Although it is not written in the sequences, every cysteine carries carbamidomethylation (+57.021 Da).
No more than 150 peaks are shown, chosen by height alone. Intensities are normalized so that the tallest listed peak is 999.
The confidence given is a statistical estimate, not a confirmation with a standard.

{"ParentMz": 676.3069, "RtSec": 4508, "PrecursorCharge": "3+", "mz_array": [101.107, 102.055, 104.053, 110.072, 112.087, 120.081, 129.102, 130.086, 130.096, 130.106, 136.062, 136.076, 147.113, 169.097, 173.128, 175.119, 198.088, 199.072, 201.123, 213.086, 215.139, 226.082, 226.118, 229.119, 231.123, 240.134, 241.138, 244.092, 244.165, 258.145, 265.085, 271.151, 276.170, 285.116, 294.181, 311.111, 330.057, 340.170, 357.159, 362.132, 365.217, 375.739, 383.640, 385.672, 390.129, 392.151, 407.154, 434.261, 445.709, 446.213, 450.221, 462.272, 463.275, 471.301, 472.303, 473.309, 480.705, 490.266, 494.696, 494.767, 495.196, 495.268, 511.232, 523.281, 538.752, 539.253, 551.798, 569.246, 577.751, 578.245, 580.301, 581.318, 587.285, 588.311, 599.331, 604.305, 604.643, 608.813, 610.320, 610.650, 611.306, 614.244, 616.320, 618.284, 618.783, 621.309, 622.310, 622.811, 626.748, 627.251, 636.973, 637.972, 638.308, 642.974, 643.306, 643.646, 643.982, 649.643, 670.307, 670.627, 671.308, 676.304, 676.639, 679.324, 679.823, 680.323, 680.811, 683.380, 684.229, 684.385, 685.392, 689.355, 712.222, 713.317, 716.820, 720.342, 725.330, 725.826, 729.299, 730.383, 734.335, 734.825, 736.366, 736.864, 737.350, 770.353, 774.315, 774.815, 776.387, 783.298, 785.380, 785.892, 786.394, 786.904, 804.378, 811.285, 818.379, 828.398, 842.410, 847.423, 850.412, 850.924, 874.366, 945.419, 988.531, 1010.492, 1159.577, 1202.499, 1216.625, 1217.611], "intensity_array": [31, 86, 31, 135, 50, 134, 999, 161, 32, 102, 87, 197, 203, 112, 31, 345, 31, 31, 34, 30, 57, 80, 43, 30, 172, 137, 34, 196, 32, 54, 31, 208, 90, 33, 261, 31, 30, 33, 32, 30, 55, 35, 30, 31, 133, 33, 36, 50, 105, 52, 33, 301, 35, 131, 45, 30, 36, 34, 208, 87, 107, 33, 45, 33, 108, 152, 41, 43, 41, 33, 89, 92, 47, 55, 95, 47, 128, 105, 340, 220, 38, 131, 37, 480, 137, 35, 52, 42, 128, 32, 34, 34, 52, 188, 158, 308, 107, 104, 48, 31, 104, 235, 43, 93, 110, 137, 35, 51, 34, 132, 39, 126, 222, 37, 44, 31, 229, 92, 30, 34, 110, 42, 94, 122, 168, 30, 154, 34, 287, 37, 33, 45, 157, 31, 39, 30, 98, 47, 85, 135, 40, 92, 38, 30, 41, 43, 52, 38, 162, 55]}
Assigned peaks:
* 147.113 = y1
* 294.181 = y2
* 365.217 = y3
* 462.272 = y4
* 599.331 = y5
* 988.531 = y9
* 494.767 = y9 2+
* 523.281 = y10 2+
* 551.798 = y11 2+
* 580.301 = y12 2+
* 1216.625 = y13
* 608.813 = y13 2+
* 271.151 = b2
* 712.222 = b5
* 811.285 = b6
* 129.102 = y1-H2O
* 130.086 = y1-NH3
* 276.170 = y2-H2O
* 340.170 = b3-H3PO4
* 614.244 = b5-H3PO4
* 713.317 = b6-H3PO4
* 357.159 = b6-H3PO4 2+
* 385.672 = b7-H3PO4 2+
* 1202.499 = b13-H3PO4
* 734.335 = b15-H3PO4 2+
* 774.315 = b15-H2O 2+
* 818.379 = b17-H3PO4 2+
* 684.229 = a5
* 783.298 = a6
* 643.646 = precursor-H3PO4 3+
* 670.307 = precursor-H2O 3+
* 670.627 = precursor-NH3 3+
* 676.304 = precursor 3+
* 101.107 = immonium K
* 110.072 = immonium H
* 112.087 = immonium R-NH3
* 120.081 = immonium F
* 130.106 = y1-H2O iso1
* 463.275 = y4 iso1
* 495.268 = y9 2+ iso1
* 643.982 = precursor-H3PO4 3+ iso1
* 676.639 = precursor 3+ iso1
* 774.815 = b15-H2O 2+ iso1
Leading candidate: RNS(+79.97)CNVGGGGGGFKHPAFK [99%]
PTMs: phosphorylation on S3; Molecular formula: C83H128N29O27PS; Calculated monoisotopic mass: 2025.8993 Da; Protein: 7SK snRNA methylphosphate capping enzyme (MEPCE, Q7L2J0); Measured neutral mass: 2025.899 Da; Order taken from the database: R1-N2, S3-N5, G11-K14

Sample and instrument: The sample is from Homo sapiens. Recorded for this sample: health: multiple myeloma; strain: AMO-1; extract: phosphopeptide enrichment (Fe3+-IMAC). Proteins were digested with trypsin. MS instrument: Q Exactive Plus | fragmentation: HCD.